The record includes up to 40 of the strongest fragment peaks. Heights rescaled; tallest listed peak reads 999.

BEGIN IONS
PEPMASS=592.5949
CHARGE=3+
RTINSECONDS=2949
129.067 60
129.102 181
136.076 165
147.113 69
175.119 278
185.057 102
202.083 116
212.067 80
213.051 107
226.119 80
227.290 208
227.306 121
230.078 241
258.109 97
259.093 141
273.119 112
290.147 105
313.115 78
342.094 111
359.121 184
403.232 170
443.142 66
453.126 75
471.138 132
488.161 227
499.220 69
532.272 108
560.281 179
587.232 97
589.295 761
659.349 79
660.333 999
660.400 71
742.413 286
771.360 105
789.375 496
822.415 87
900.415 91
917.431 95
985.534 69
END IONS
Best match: DNEEVASNQEAGEIDR
Estimated probability: 99%
Chemical formula: C69H110N22O33
Calculated monoisotopic mass: 1774.7606 Da
Precursor error: +1.3 ppm
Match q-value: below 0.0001
From protein: Probable disease resistance protein At5g45490 (At5g45490, Q9FHI7)
Protein's organism: Arabidopsis thaliana
Order not shown by the fragments: D1-N2, A6-N8
Annotated peaks:
- internal-AG, 129.067
- y1, 175.119
- a2, 202.083
- b2-H2O, 212.067
- b2-NH3, 213.051
- b2, 230.078
- internal-QE, 258.109
- internal-EE, 259.093
- y2-NH3, 273.119
- y2, 290.147
- b3-NH3, 342.094
- b3, 359.121
- y3, 403.232
- b4-NH3, 471.138
- b4, 488.161
- y4, 532.272
- b5, 587.232
- y5, 589.295
- y6, 660.333
- y7-H2O, 771.360
- y7, 789.375
- y8-NH3, 900.415
- y8, 917.431

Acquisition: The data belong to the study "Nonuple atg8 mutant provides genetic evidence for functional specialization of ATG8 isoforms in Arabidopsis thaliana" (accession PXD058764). Sample from Arabidopsis thaliana. Recorded for this sample: strain: Col-0; material: seedlings, 7-day-old; extract: streptavidin pull-down of biotinylated proteins, on-bead trypsin digest. Digestion protease: trypsin. Measured on Orbitrap Exploris 480 (HCD).